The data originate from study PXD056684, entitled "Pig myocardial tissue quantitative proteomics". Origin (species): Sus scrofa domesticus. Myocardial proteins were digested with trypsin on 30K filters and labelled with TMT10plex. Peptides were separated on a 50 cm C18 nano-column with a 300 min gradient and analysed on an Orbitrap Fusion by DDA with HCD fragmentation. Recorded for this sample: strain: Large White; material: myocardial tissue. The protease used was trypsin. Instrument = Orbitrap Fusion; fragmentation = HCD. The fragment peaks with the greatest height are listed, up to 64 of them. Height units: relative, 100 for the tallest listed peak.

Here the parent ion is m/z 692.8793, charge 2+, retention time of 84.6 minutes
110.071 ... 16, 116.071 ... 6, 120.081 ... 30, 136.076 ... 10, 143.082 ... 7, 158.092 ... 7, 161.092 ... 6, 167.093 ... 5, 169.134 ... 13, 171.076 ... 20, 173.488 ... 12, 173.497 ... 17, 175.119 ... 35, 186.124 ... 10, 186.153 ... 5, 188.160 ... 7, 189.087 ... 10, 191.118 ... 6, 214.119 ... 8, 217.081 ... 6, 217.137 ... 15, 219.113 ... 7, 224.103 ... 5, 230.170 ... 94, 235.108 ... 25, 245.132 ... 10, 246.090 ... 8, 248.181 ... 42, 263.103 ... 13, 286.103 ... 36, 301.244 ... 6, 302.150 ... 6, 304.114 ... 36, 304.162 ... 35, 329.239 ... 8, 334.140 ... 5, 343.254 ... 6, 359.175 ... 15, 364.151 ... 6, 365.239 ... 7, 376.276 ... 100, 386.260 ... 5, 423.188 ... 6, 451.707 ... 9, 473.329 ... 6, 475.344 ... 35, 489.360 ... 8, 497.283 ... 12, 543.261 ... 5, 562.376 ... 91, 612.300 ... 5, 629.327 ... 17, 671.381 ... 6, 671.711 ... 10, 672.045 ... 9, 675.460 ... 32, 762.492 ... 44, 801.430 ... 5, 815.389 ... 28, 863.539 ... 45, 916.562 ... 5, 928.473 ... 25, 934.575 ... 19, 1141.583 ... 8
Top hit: STDFATSLSVK(tmt)
Probability: 0.99
Alternatives: none found
Elemental formula: C58[13C]4H102N13[15N]O21; Error: -0.6 ppm; Cleavages seen: 9 of 10; Order not fixed by the main ion series: S1-T2
Annotated peaks:
110.071 ... 16 n/a, 116.071 ... 6 n/a, 120.081 ... 30 imm(F), 136.076 ... 10 n/a, 143.082 ... 7 n/a, 158.092 ... 7 n/a, 161.092 ... 6 a2, 167.093 ... 5 n/a, 169.134 ... 13 n/a, 171.076 ... 20 b2-18, 173.488 ... 12 n/a, 173.497 ... 17 n/a, 175.119 ... 35 n/a, 186.124 ... 10 n/a, 186.153 ... 5 n/a, 188.160 ... 7 n/a, 189.087 ... 10 b2, 191.118 ... 6 int(FA-28), 214.119 ... 8 n/a, 217.081 ... 6 int(TD), 217.137 ... 15 n/a, 219.113 ... 7 int(FA), 224.103 ... 5 n/a, 230.170 ... 94 cleaved tag, 235.108 ... 25 int(DF-28), 245.132 ... 10 n/a, 246.090 ... 8 n/a, 248.181 ... 42 n/a, 263.103 ... 13 int(DF), 286.103 ... 36 b3-18, 301.244 ... 6 n/a, 302.150 ... 6 n/a, 304.114 ... 36 b3, 304.162 ... 35 n/a, 329.239 ... 8 n/a, 334.140 ... 5 int(DFA), 343.254 ... 6 n/a, 359.175 ... 15 n/a, 364.151 ... 6 int(TDF), 365.239 ... 7 n/a, 376.276 ... 100 y1, 386.260 ... 5 n/a, 423.188 ... 6 n/a, 451.707 ... 9 n/a, 473.329 ... 6 n/a, 475.344 ... 35 y2, 489.360 ... 8 n/a, 497.283 ... 12 n/a, 543.261 ... 5 n/a, 562.376 ... 91 y3, 612.300 ... 5 n/a, 629.327 ... 17 n/a, 671.381 ... 6 n/a, 671.711 ... 10 n/a, 672.045 ... 9 n/a, 675.460 ... 32 y4, 762.492 ... 44 y5, 801.430 ... 5 n/a, 815.389 ... 28 n/a, 863.539 ... 45 y6, 916.562 ... 5 y7-18, 928.473 ... 25 n/a, 934.575 ... 19 y7, 1141.583 ... 8 n/a